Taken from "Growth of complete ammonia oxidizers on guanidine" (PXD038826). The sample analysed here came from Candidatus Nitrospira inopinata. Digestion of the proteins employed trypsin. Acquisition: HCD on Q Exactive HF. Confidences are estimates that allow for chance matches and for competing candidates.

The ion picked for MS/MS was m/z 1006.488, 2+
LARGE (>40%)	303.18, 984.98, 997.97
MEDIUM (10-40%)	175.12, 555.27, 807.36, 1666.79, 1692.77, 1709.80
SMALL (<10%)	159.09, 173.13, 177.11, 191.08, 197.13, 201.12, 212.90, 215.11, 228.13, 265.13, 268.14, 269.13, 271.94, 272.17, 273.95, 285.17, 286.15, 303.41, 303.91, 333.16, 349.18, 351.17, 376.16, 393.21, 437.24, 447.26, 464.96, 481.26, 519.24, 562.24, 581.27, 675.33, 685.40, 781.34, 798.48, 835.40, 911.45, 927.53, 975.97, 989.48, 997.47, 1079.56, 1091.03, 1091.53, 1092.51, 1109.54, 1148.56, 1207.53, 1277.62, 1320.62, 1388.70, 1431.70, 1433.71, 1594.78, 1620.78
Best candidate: (carb)-FGQWILDTARAEYDQR
Posterior probability: 90%
Formula: C89H130N26O28; Calculated monoisotopic mass: 2010.9548 Da; Explained intensity: 63%; Bonds covered: 9 of 15; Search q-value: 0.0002; Observed mass: 2010.961 Da; Order not fixed by the main ion series: G2-Q3, L6-D7, T8-R10, A11-E12, Y13-D14
Annotated peaks: 175.12 is y1; 303.18 is y2; 581.27 is y4; 781.34 is y6; 1109.54 is y9; 555.27 is y9^2; 911.45 is y15^2; 191.08 is b1; 376.16 is b3; 562.24 is b4; 675.33 is b5; 1431.70 is b12; 1709.80 is b14; 285.17 is y2-H2O; 286.15 is y2-NH3; 1091.53 is y9-H2O; 1092.51 is y9-NH3; 1207.53 is y10-NH3; 1320.62 is y11-NH3; 1433.71 is y12-NH3; 1692.77 is b14-NH3; 997.97 is prec-NH3^2; 159.09 is imm(W)